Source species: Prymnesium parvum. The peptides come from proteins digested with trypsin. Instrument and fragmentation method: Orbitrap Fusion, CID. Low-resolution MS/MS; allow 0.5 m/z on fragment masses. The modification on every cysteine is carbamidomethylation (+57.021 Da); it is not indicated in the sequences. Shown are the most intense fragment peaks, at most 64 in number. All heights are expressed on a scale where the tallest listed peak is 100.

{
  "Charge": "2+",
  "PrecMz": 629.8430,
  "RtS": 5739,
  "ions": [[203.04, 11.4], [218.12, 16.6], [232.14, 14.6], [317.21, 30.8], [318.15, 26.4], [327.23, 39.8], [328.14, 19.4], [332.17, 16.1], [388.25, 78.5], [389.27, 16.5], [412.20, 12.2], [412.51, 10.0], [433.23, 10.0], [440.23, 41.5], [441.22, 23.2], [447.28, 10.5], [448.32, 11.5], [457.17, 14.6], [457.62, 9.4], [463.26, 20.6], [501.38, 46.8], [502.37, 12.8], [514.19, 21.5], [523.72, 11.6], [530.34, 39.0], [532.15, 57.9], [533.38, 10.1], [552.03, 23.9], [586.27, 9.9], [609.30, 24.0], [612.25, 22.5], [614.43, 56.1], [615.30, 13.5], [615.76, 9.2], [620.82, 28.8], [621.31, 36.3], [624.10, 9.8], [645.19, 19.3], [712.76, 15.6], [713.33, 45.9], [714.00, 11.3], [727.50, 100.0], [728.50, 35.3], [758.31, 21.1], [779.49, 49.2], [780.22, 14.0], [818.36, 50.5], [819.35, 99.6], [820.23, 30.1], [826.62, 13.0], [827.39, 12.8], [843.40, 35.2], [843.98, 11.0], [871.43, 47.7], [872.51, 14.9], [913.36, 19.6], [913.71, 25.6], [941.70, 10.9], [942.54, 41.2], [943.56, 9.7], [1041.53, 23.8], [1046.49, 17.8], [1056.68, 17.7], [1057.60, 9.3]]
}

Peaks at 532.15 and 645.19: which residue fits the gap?
Observed difference: 113.04. Matching residue: leucine or isoleucine (L/I). Residue mass: 113.08.

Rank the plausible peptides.
SDDDVLLLAVAK
Match confidence: 99%

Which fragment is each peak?
ion	m/z
y7	727.50
y4	388.25
b5	532.15
y6	614.43
b8	871.43
y5	501.38
b9	942.54
parent-H2O 2+	621.31
y7 M+1	728.50
y3	317.21
b10	1041.53
b5-H2O	514.19
b7	758.31
b6	645.19
y10	1056.68
y2	218.12
y4 M+1	389.27
b8 M+1	872.51
y6 M+1	615.30
y8	826.62
y5 M+1	502.37
b2	203.04
y9	941.70
b4	433.23
b9 M+1	943.56
y10 M+1	1057.60

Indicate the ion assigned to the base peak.
The annotation at m/z 727.50 is y7, which stands for the last 7 residues (LLLAVAK), charge 1+.